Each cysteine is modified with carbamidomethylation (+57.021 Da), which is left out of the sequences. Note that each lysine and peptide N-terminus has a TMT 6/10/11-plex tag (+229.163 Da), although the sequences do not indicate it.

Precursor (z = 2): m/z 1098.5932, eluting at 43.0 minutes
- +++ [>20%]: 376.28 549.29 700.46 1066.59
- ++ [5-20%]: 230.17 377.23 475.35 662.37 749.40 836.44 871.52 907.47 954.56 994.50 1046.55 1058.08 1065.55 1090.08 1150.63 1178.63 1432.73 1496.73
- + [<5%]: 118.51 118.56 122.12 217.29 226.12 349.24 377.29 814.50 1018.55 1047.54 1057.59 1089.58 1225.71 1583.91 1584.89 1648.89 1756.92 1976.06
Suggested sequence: FGDLSSASAIM(ox)GNPQVK
Reliability: almost certain, 99%
Runners-up: nothing close
Modifications: oxidation on M11
Elemental formula: C90[13C]8H160N22[15N]2O30S
Calculated monoisotopic mass: 2195.1662 Da
Precursor error: +2.6 ppm
Explained intensity: 86%
Backbone bonds with an ion: 13 of 16
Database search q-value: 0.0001
Species: Rattus norvegicus
Neutral mass: 2195.172 Da
Order not shown by the fragments: F1-D3, P14-Q15
Marked peaks: y1 at 376.28, y2 at 475.35, y4 at 700.46, y5 at 814.50, y6 at 871.52, y7 at 1018.55, b3 at 549.29, b4 at 662.37, b5 at 749.40, b6 at 836.44, b7 at 907.47, b8 at 994.50, b9 at 1065.55, b10 at 1178.63, b13 at 1496.73, y7-CH4SO at 954.56, y10-CH4SO at 1225.71, y14-CH4SO at 1583.91, b9-H2O at 1047.54, b13-CH4SO at 1432.73, b16-CH4SO at 1756.92, a1 at 349.24, a10 at 1150.63, p-CH4SO++ at 1066.59, p-NH3++ at 1090.08, internal-PQ at 226.12, intact tag at 230.17

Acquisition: The sample was sourced from Rattus norvegicus. The sample: material: adenohypophysis; multiplexed conditions: negative control and GnRH (gonadorelin) treated. Digestion enzyme: trypsin. Note that the data were acquired on Q Exactive HF with HCD fragmentation.